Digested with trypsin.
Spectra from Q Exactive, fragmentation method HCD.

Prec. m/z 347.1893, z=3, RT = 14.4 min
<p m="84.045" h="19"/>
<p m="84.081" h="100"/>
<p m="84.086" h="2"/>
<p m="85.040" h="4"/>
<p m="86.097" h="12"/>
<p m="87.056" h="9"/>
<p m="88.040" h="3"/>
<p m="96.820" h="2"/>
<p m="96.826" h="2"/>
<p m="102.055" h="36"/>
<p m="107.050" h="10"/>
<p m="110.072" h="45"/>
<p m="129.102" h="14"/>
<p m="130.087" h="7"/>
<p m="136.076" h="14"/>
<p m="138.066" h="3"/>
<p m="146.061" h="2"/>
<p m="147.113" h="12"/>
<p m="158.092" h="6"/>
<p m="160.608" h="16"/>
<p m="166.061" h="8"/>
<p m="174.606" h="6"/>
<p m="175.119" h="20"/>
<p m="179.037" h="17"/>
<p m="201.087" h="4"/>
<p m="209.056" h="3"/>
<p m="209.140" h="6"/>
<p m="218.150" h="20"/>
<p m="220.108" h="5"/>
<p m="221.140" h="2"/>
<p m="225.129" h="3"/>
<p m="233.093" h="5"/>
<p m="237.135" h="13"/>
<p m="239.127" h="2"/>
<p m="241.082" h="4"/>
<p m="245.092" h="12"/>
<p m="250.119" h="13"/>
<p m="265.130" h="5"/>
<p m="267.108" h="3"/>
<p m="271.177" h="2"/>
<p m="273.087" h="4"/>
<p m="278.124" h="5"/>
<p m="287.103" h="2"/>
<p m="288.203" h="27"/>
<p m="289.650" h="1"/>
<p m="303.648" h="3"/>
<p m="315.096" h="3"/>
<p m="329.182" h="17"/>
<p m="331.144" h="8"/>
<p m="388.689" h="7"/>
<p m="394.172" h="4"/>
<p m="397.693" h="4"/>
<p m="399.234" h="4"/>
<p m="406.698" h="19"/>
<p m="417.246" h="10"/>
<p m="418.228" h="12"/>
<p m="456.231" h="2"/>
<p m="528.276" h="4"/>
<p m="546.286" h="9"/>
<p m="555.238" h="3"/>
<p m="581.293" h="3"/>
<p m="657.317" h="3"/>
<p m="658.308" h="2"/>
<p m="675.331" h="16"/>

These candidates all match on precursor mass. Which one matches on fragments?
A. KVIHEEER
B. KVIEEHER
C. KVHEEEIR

Choice C, KVHEEEIR. Looking at matched b and y ions, we get 3 for A, 3 for B and 7 for C.

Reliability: 99%
Annotated peaks:
84.05  imm E-H2O
84.08  imm K-NH3
86.10  imm L/I
102.06  imm E
110.07  imm H
158.09  y1-NH3
174.61  b3-NH3 2+
175.12  y1
239.13  b4-NH3 2+
271.18  y2-NH3
288.20  y2
303.65  b5-NH3 2+
397.69  y6-H2O 2+
399.23  y3-H2O
406.70  y6 2+
417.25  y3
456.23  y7 2+
528.28  y4-H2O
546.29  y4
657.32  y5-H2O
658.31  y5-NH3
675.33  y5